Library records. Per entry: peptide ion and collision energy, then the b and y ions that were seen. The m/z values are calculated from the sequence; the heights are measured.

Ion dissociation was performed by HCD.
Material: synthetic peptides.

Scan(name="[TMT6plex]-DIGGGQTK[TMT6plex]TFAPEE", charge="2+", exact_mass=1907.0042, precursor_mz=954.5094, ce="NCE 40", mz=[277.103,345.197,374.156,445.193,458.281,515.303,572.324,608.359,629.346,658.882,732.417,757.404,767.935,816.461,858.452,880.983,1050.567,1151.615,1215.710,1279.673,1316.757,1534.863], RelativeIntensity=[4,100,30,4,22,13,9,35,11,49,46,19,25,2,10,2,3,2,2,3,2,1], label=["y2+","b1+","y3+","y4+","b2+","b3+","b4+","b8++","b5+","b9++","b10++","b6+","b11++","b12++","b7+","b13++","y7+","y8+","b8+","y9+","b9+","b11+"])

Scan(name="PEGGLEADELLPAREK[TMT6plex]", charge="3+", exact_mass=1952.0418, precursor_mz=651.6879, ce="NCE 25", mz=[227.103,284.124,341.146,376.276,415.258,454.230,471.800,528.342,583.272,592.864,650.377,654.309,685.896,750.417,769.336,806.959,829.509,835.470,863.980,928.502,1011.463,1124.547], RelativeIntensity=[25,5,4,2,9,7,3,5,6,13,10,2,27,38,3,9,1,12,100,34,1,2], label=["b2+","b3+","b4+","y1+","y5++","b5+","y6++","y7++","b6+","y8++","y9++","b7+","y10++","y11++","b8+","y12++","y5+","y13++","y14++","y15++","b10+","b11+"])

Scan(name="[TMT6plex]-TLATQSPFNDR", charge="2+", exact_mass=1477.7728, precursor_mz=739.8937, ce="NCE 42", mz=[175.119,290.146,331.218,404.189,444.302,515.339,551.257,616.387,648.310,735.342,744.445,831.477,863.401,964.448,1035.485,1148.569], RelativeIntensity=[100,10,67,6,45,49,3,24,20,10,18,13,3,6,6,6], label=["y1+","y2+","b1+","y3+","b2+","b3+","y4+","b4+","y5+","y6+","b5+","b6+","y7+","y8+","y9+","y10+"])

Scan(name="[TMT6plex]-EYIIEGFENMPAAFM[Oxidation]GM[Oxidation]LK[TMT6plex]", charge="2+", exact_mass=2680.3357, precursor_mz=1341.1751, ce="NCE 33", mz=[359.213,376.276,489.360,522.276,635.360,693.417,748.444,840.452,877.487,934.508,987.521,1081.577,1210.619,1226.647,1324.662,1455.703], RelativeIntensity=[40,42,22,56,100,12,79,10,81,26,7,27,25,31,33,32], label=["b1+","y1+","y2+","b2+","b3+","y4+","b4+","y5+","b5+","b6+","y6+","b7+","b8+","y9+","b9+","b10+"])

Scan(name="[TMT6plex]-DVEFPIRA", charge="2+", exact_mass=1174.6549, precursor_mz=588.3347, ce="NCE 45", mz=[246.156,345.197,444.266,456.293,573.308,603.361,720.377,732.404,817.429,831.472,930.513], RelativeIntensity=[7,80,30,15,100,27,67,6,6,29,6], label=["y2+","b1+","b2+","y4+","b3+","y5+","b4+","y6+","b5+","y7+","b6+"])

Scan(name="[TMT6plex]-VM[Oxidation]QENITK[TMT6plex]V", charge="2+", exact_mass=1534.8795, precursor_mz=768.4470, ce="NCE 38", mz=[329.239,475.344,476.274,576.392,604.333,689.476,709.908,733.375,803.519,847.418,932.561,960.502,1060.620,1207.655], RelativeIntensity=[100,41,16,66,5,14,15,10,37,13,22,7,20,6], label=["b1+","y2+","b2+","y3+","b3+","y4+","b8++","b4+","y5+","b5+","y6+","b6+","y7+","y8+"])